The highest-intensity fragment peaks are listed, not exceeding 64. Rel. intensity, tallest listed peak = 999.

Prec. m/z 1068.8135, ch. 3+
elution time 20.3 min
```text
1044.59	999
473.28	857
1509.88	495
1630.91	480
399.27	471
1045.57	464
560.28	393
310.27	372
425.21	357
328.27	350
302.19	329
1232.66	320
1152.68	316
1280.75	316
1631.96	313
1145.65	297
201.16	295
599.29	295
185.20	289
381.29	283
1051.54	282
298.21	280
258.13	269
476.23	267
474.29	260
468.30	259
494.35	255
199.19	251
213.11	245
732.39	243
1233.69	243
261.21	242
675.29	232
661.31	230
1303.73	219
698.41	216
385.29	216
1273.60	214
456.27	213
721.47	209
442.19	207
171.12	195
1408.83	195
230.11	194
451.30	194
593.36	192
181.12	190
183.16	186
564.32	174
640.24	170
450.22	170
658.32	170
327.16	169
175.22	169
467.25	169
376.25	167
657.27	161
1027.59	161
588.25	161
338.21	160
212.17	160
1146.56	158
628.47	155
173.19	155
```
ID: QESGGESPAETAEVTTPTEASTPNTATSPDNK 99%
Calculated monoisotopic mass: 3203.4226 Da | Precursor mass error: -1.2 ppm | Cleavages seen: 16 of 31 | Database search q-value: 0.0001 | Organism: Apis mellifera | Stretches of unproven order: Q1-E2, G4-E6, P8-E13, V14-T16, P17-E19, P23-T25, N31-K32
Interpreted peaks: {"173.19": "b3^2", "230.11": "a2 or b5^2", "258.13": "b2", "261.21": "y2", "327.16": "b3-H2O", "328.27": "b3-NH3", "338.21": "b7^2", "376.25": "y3", "385.29": "b4-NH3", "442.19": "b5-NH3", "456.27": "y4-NH3", "473.28": "y4", "474.29": "y4 iso1", "560.28": "y5", "588.25": "b6", "657.27": "b7-H2O", "658.32": "b7-NH3", "661.31": "y6", "675.29": "b7", "732.39": "y7", "1027.59": "y10-NH3", "1044.59": "y10", "1045.57": "y10 iso1", "1145.65": "y11", "1146.56": "y11 iso1", "1232.66": "y12", "1233.69": "y12 iso1", "1273.60": "b13", "1303.73": "y13", "1630.91": "y16", "1631.96": "y16 iso1"}

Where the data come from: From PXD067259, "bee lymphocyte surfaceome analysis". Sampled organism(s): Apis mellifera. Conditions of this sample: material: hemocytes; extract: cell-surface tryptic shaving peptides. The digestion used trypsin. Instrument = Orbitrap Exploris 240; fragmentation = HCD. Fragments were measured at unit resolution, so match them within 0.5 m/z.